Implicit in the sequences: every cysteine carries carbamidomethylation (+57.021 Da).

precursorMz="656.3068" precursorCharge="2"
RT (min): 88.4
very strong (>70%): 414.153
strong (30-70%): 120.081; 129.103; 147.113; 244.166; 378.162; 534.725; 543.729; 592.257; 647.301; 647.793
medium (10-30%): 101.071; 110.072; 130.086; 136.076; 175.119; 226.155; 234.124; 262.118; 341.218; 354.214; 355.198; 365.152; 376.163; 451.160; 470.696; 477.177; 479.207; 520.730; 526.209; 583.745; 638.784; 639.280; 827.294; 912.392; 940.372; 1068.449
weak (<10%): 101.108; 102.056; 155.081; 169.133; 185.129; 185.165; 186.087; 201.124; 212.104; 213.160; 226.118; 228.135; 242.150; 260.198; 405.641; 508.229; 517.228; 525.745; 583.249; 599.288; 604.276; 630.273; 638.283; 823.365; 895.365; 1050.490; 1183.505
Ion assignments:
- 147.11: y1
- 244.17: y2
- 638.28: y5
- 823.37: y7
- 1050.49: y9
- 525.75: y9++
- 599.29: y10++
- 262.12: b2
- 376.16: b3
- 827.29: b7
- 940.37: b8
- 1068.45: b9
- 129.10: y1-H2O
- 130.09: y1-NH3
- 226.16: y2-H2O
- 354.21: y3-H2O
- 355.20: y3-NH3
- 517.23: y9-NH3++
- 234.12: a2
- 912.39: a8
- 647.30: precursor-H2O++
- 647.79: precursor-NH3++
- 101.07: immonium Q
- 101.11: immonium K
- 120.08: immonium F
Best hit: NFNIGQDIQPK, carrying a calcium ion in place of two protons (+37.947 Da) at an undetermined site
How sure: probable, 90%
Source protein: Large ribosomal subunit protein eL8 (rpl-7A, Q966C6)
Residues: 39-49
Taxon: Caenorhabditis elegans

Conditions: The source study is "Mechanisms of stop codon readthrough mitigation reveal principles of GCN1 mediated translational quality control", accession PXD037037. The study covers Caenorhabditis elegans and Homo sapiens. Protein cleavage by trypsin. Fragmentation was carried out by HCD, with Q Exactive HF as the instrument.